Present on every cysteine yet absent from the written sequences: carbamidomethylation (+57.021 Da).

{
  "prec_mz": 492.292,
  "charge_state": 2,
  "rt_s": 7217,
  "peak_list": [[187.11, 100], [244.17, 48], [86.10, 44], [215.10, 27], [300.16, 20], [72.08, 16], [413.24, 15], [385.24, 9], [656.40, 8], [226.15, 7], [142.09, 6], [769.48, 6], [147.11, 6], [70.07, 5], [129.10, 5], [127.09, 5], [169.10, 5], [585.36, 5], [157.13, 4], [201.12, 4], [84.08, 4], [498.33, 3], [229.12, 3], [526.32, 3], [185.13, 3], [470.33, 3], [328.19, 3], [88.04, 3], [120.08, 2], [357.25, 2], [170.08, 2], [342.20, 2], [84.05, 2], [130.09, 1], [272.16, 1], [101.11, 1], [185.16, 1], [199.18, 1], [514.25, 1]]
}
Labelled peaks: [(70.07, "immonium P"), (72.08, "immonium V"), (84.08, "immonium K-NH3"), (86.10, "immonium L/I"), (88.04, "a1"), (101.11, "immonium K"), (129.10, "y1-H2O"), (130.09, "y1-NH3"), (147.11, "y1"), (157.13, "int(LA-CO)"), (185.13, "int(LA)"), (187.11, "a2"), (201.12, "int(DL-CO)"), (215.10, "b2"), (226.15, "y2-H2O"), (229.12, "int(DL)"), (244.17, "y2"), (300.16, "int(LAD)"), (328.19, "b3"), (342.20, "int(DLI)"), (357.25, "y3"), (385.24, "y7 2+"), (413.24, "int(LADL)"), (470.33, "y4"), (514.25, "b5"), (585.36, "y5"), (656.40, "y6"), (769.48, "y7")]
Best hit: DVLADLIPK
Confidence: confident, 99%
Formula: C45H78N10O14; Theoretical neutral mass: 982.5699 Da; Explained intensity: 92%; Bond coverage: 7 of 8; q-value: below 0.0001; Source protein: Citrate synthase (CS, A0A172EAL9); Protein positions: 38-46; Taxon: Dicentrarchus labrax; Measured neutral mass: 982.569 Da

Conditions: Biological source: Dicentrarchus labrax. Recorded for this sample: material: liver; time: 85 days of feeding. Protease for the digest: trypsin. Mass spectrometer: Q Exactive.